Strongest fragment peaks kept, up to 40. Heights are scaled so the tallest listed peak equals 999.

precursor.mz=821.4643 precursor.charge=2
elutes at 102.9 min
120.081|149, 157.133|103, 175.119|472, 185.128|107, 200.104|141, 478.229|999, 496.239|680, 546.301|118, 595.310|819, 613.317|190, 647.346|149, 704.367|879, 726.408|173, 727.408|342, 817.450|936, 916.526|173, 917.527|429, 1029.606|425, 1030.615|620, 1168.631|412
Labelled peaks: [(175.12, "y1+"), (546.30, "y6+"), (647.35, "y7+"), (704.37, "y8+"), (817.45, "y9+"), (916.53, "y10+"), (1029.61, "y11+"), (613.32, "b6+"), (726.41, "b7+"), (496.24, "b5-H2O+"), (595.31, "b6-H2O+")]
Top candidate: [-17.0265]-QISTTVLVIGTGGSGLR (highly likely, 90%)
Modified residues: cyclisation to pyroglutamate on the N-terminus
Theoretical neutral mass: 1640.9097 Da
Error: +2.6 ppm
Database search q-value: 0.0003
Observed mass: 1640.914 Da
Order not shown by the fragments: Q1-V6, G12-L16

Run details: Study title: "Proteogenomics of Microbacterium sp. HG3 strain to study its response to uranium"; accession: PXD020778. Source organism: Microbacterium sp. Recorded for this sample: strain: HG3. For digestion, trypsin was used. The instrument was Q Exactive HF.